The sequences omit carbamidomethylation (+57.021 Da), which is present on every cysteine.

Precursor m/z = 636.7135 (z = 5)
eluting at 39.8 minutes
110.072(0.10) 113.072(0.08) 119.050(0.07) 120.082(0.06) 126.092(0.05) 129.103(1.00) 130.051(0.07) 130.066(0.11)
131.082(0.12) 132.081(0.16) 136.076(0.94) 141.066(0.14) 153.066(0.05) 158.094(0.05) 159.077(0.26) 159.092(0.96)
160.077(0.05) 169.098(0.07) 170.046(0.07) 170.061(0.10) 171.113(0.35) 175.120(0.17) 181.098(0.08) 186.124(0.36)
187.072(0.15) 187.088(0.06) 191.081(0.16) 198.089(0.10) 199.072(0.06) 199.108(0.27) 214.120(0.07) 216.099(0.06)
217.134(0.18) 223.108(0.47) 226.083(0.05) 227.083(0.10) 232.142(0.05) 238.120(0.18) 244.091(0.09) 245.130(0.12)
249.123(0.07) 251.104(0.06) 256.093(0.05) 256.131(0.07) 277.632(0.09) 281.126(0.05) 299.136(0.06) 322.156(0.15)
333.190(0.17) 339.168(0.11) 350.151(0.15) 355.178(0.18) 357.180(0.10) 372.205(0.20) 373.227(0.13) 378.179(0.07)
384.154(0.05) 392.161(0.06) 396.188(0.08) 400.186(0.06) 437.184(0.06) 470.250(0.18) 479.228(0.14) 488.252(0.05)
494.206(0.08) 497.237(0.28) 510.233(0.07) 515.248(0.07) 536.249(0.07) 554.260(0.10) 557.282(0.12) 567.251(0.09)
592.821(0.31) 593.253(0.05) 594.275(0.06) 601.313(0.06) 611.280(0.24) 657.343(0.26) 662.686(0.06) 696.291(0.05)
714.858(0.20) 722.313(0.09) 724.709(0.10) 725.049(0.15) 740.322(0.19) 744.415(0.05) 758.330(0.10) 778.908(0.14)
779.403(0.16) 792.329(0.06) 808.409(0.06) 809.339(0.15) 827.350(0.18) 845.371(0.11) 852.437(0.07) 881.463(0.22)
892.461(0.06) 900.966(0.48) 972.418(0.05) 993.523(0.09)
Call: PTGTGTGGESYWGKPFKDEFRPNLSHTGR
Confidence: secure
PTMs: none
Formula: C141H207N41O44
Precursor error: +2.8 ppm
Share of listed intensity explained: 70%
Source protein: RING-type E3 ubiquitin-protein ligase PPIL2 (PPIL2, Q13356)
Protein positions: 335-363
Organism: Homo sapiens
Fragment ions:
- immonium W, 159.092
- immonium Y, 136.076
- y15++, 900.966
- int(SY-CO), 223.108
- int(GK), 186.124
- a2, 171.113
- y10++, 592.821
- b6-H2O, 497.237
- b2, 199.108
- y11++, 657.343
- int(TG), 159.077
- b8-H2O, 611.280
- y8, 881.463
- y12++, 714.858
- int(WGK), 372.205
- b9-H2O, 740.322
- int(PF-CO), 217.134
- y4, 470.250
- b3-H2O, 238.120
- y3, 333.190
- y1, 175.120
- y13++ isotope, 779.403
- int(GE), 187.072
- y18+++ isotope, 725.049
- int(YW-CO), 322.156
- int(YW), 350.151
- int(TG-H2O), 141.066
- y13++, 778.908
- int(KPF), 373.227
- int(PF), 245.130
- y5, 557.282
- int(TG-CO), 131.082
- b4-H2O, 339.168
- b10, 845.371
- b9, 758.330
- b4, 357.180
- int(GTG-H2O), 198.089
- immonium H, 110.072
- b7-H2O, 554.260
- y18+++, 724.709
- y17++, 993.523
- b2-H2O, 181.098
- int(SYWG), 494.206
- b5-H2O, 396.188
- b3, 256.131
- b6, 515.248
- y14++, 852.437
- int(SYW), 437.184
- int(SY), 251.104
- y15-NH3++, 892.461
- int(GTG), 216.099
- y17+++, 662.686
- immonium F, 120.082
- y2, 232.142
- y1-NH3, 158.094
- int(PFKD), 488.252

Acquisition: Biological source: Homo sapiens. Fragmentation was done with HCD.